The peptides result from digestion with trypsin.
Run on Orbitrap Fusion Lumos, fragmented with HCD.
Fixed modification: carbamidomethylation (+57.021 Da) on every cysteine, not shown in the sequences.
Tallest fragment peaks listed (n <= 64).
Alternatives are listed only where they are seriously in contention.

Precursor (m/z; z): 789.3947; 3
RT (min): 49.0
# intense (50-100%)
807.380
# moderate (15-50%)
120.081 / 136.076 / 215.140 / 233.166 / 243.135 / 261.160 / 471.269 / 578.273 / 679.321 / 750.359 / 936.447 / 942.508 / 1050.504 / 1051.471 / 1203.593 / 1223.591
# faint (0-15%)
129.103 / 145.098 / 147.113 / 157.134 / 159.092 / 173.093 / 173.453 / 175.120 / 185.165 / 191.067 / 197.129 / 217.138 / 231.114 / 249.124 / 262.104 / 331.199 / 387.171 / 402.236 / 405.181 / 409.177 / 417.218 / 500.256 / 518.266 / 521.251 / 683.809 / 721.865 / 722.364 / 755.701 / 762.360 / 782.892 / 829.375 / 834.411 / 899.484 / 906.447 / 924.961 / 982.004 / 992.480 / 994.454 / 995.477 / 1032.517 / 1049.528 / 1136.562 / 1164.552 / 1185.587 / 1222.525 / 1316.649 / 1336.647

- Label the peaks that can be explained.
  145.10 a2, 173.09 b2, 175.12 y1, 387.17 b4-H2O, 405.18 b4, 417.22 AMTI internal, 500.26 b5-H2O, 518.27 b5, 521.25 y4, 578.27 y5, 679.32 y6, 721.87 b14-H2O²⁺, 722.36 b14-NH3²⁺, 750.36 y7, 807.38 y8, 906.45 y9, 924.96 y18²⁺, 1050.50 y11, 1185.59 b11-H2O, 1203.59 b11

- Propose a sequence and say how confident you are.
  1. TAMTILADKEEIGSVGATGMQSR | 99%
Looks chimeric with: ELISSLSQQALDM[Oxidation]K/2 at m/z 789.90, with 147.11 y1, 243.14 b2, 409.18 y3, 936.45 y8, 1049.53 y9, 1136.56 y10, 1223.59 y11